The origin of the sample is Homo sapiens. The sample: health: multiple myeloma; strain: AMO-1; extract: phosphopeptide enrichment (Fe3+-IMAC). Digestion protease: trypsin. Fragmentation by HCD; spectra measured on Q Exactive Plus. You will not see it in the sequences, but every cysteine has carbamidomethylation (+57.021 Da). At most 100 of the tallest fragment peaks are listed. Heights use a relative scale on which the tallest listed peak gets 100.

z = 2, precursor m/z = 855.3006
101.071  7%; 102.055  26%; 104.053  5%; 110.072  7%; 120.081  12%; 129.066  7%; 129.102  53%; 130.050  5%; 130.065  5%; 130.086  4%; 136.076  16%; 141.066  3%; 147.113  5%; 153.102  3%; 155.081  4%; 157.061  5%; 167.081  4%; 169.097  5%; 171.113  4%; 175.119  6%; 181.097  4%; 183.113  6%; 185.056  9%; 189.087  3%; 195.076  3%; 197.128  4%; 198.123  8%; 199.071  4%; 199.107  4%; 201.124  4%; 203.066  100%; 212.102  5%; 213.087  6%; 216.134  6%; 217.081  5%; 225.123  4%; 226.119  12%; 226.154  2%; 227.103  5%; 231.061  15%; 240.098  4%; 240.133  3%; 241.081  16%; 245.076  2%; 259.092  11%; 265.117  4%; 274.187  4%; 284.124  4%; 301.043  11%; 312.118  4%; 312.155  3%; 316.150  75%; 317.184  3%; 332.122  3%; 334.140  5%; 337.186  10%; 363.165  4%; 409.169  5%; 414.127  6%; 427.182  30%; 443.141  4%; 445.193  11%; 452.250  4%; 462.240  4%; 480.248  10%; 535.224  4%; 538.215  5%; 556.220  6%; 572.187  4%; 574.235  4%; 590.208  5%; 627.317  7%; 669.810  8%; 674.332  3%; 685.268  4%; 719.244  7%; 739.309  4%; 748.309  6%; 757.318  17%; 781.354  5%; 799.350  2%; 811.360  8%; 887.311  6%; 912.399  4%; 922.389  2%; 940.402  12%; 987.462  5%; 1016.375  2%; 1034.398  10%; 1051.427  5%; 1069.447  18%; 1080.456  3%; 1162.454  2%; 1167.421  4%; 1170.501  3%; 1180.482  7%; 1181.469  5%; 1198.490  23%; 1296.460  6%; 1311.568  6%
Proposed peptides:
1. KSTYFS[+79.9663]DEEELS[+79.9663]D | 99%
Mods: phosphorylation on S6 and phosphorylation on S12 | Elemental formula: C66H98N14O35P2 | Monoisotopic mass: 1708.5794 Da | Mass error: +4.2 ppm | Matched intensity: 50% | Bond coverage: 7 of 12 | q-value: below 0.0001 | Protein: Zinc finger CCHC-type and RNA-binding motif-containing protein 1 (ZCRB1, Q8TBF4) | Location: 205-217
Peak annotations: 102.055 = imm E | 120.081 = imm F | 136.076 = imm Y | 189.087 = internal ST | 198.123 = b_2-H2O | 199.107 = b_2-NH3 | 203.066 = y_2-H3PO4 | 216.134 = b_2 | 217.081 = internal DE-CO | 241.081 = internal EE-H2O | 245.076 = internal DE | 259.092 = internal EE | 265.117 = internal TY | 301.043 = y_2 | 316.150 = y_3-H3PO4 | 317.184 = b_3 | 414.127 = y_3 | 445.193 = y_4-H3PO4 | 452.250 = a_4 | 462.240 = b_4-H2O | 480.248 = b_4 | 535.224 = b_9-H3PO4++ | 574.235 = y_5-H3PO4 | 627.317 = b_5 | 811.360 = b_7-H3PO4 | 940.402 = b_8-H3PO4 | 1069.447 = b_9-H3PO4 | 1167.421 = b_9 | 1198.490 = b_10-H3PO4 | 1296.460 = b_10 | 1311.568 = b_11-H3PO4